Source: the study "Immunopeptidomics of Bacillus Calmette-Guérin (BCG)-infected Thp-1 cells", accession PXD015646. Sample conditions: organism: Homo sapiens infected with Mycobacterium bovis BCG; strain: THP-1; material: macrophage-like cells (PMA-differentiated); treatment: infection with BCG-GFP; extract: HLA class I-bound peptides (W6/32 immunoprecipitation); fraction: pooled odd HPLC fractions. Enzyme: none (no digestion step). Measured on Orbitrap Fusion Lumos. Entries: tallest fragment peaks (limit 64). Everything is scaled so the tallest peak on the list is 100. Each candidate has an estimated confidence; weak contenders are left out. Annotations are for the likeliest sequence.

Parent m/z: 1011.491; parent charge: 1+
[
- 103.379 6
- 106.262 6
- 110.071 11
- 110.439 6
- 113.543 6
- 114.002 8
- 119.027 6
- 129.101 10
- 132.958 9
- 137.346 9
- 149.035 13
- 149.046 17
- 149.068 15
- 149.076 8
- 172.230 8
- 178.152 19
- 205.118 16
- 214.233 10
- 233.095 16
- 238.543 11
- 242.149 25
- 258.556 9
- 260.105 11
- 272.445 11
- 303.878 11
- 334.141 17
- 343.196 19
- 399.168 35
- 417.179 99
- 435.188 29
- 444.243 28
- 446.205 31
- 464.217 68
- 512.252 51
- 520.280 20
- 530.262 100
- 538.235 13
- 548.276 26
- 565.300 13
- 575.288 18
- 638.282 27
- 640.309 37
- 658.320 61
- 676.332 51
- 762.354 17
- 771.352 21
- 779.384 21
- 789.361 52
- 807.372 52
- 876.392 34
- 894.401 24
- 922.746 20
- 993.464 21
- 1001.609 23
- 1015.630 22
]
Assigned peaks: 205.118 is y2 +SV, 464.217 is y4 +QM, 779.384 is y7 +TTI, 233.095 is b2 +TM, 334.141 is b3 +T, 435.188 is b4 +T, 548.276 is b5 +I, 676.332 is b6 +Q, 807.372 is b7 +M, 894.401 is b8 +S, 446.205 is y4-H2O, 417.179 is b4-H2O, 530.262 is b5-H2O, 658.320 is b6-H2O, 789.361 is b7-H2O, 876.392 is b8-H2O, 520.280 is a5, 993.464 is prec-H2O, 242.149 is internal IQ, 260.105 is internal QM, 343.196 is internal TIQ, 444.243 is internal TTIQ
Rank 1: TMTTIQMSV 0.90
Modified residues: none
Monoisotopic mass: 1010.4777 Da
Share of listed intensity explained: 62%
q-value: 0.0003
Source protein: Eukaryotic translation initiation factor 4 gamma 1 (EIF4G1, Q04637)
Measured neutral mass: 1010.484 Da
Order not shown by the fragments: T1-M2